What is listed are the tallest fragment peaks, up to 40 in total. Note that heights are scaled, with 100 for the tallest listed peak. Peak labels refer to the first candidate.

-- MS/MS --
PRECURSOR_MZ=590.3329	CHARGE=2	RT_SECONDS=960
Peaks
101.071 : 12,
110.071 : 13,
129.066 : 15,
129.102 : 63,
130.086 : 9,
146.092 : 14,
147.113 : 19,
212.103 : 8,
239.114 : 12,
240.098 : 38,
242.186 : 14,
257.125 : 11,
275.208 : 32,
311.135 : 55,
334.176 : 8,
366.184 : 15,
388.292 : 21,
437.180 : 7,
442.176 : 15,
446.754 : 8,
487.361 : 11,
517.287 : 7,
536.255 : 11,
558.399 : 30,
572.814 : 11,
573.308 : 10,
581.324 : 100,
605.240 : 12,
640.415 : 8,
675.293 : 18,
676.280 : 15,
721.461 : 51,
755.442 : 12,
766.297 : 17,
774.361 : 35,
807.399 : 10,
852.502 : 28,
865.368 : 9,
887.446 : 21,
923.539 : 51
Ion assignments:
- 101.071: a1
- 129.102: y1-H2O
- 130.086: y1-NH3
- 147.113: y1
- 239.114: b2-H2O
- 240.098: b2-NH3
- 242.186: int. IK
- 257.125: b2
- 275.208: y2
- 311.135: b3-NH3
- 334.176: int. YAV
- 388.292: y3
- 442.176: b4-NH3
- 487.361: y4
- 558.399: y5
- 581.324: parent-H2O++
- 605.240: b5-NH3
- 675.293: b6-H2O
- 676.280: b6-NH3
- 721.461: y6
- 774.361: b7-H2O
- 852.502: y7
- 887.446: b8-H2O
- 923.539: y8
First choice: QQAMYAVIKK, probability 0.99
Molecular formula: C53H90N14O14S; Theoretical neutral mass: 1178.6482 Da; Precursor error: +2.6 ppm; Intensity explained: 80%; Cleavages seen: 8 of 9; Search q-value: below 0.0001; Protein: Redoxin domain protein (Amuc_0260, B2UMF4); Observed mass: 1178.651 Da

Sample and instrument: Sample species: Akkermansia muciniphila ATCC BAA-835. The sample: strain: MucT (ATCC BAA-835); material: cells; medium: basal medium; treatment: vehicle control; time: 12 h. Proteolysis: trypsin. Instrument: Orbitrap Exploris 480, HCD.